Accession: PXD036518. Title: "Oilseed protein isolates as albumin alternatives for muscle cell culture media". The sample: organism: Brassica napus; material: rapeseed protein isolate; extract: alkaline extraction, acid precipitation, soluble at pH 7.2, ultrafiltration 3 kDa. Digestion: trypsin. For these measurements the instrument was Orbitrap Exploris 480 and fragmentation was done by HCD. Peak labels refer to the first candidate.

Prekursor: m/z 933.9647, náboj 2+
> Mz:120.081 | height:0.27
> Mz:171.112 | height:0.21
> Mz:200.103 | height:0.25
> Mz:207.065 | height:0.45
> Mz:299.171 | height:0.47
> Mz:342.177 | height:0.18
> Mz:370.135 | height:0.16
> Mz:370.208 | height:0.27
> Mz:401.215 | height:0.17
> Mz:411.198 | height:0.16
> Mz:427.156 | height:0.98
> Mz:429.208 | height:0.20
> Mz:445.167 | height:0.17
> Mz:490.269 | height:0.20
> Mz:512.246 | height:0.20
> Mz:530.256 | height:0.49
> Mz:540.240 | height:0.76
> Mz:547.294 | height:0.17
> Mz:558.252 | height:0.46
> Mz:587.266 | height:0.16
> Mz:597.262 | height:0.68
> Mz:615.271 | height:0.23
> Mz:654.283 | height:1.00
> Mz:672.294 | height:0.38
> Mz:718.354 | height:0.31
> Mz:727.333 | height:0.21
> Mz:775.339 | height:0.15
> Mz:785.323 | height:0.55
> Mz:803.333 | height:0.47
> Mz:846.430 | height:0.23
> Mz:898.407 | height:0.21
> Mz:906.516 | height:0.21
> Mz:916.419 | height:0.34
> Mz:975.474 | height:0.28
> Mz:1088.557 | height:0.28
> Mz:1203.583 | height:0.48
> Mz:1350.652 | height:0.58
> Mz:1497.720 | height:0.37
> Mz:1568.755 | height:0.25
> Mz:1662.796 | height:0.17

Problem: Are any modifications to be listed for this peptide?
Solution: Modifications to report: none.

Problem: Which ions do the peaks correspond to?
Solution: 120.08 is imm. F, 171.11 is b(2), 299.17 is b(3), 370.21 is b(4), 846.43 is y(7), 975.47 is y(8), 1088.56 is y(9), 1203.58 is y(10), 1497.72 is y(12), 1568.76 is y(13)

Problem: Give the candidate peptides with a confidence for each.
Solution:
1. VAQAFFDLENTNQELK | 99%